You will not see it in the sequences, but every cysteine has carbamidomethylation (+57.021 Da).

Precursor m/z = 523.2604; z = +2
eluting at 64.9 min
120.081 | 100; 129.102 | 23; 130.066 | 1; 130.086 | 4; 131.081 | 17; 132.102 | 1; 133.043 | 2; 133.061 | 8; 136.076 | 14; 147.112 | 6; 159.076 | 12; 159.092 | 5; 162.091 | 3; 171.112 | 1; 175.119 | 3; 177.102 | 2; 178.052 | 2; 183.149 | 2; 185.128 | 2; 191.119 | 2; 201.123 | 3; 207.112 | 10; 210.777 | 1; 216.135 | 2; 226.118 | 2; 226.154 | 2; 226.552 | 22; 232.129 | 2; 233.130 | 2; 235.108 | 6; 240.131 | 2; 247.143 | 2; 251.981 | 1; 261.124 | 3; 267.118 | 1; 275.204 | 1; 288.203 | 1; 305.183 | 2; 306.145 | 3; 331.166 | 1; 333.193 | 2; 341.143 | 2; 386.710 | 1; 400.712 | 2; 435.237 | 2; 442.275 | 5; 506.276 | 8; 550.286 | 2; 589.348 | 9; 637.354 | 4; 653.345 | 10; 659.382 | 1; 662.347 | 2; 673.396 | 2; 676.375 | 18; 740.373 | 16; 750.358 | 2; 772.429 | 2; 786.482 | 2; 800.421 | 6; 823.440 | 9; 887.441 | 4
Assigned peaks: 175.119 = y1; 288.203 = y2; 435.237 = y3; 506.276 = y4; 653.345 = y5; 740.373 = y6; 887.441 = y7; 159.076 = b2; 306.145 = b3; 442.275 = y4-64; 589.348 = y5-64; 676.375 = y6-64; 823.440 = y7-64; 131.081 = a2; 207.112 = internal FS-28; 235.108 = internal FS; 120.081 = imm F
Ranked matches: {"SAFSFAM[Oxidation]IR": "99%"}
Modified residues: oxidation on M7 | Calculated mass: 1044.5063 Da | Error: -0.0 ppm | Matched intensity: 60% | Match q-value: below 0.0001 | Species: Fervidobacterium pennivorans | Cleavage: one end was not made by the enzyme | Residues the ladder does not order: S1-A2

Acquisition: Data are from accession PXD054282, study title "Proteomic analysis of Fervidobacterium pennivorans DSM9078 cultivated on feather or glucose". Sample origin: Fervidobacterium pennivorans DSM 9078. Sample conditions: strain: DSM 9078; genome: CP003260. Proteolysis was carried out with trypsin. The mass spectrometer used for acquisition was Orbitrap Exploris 480.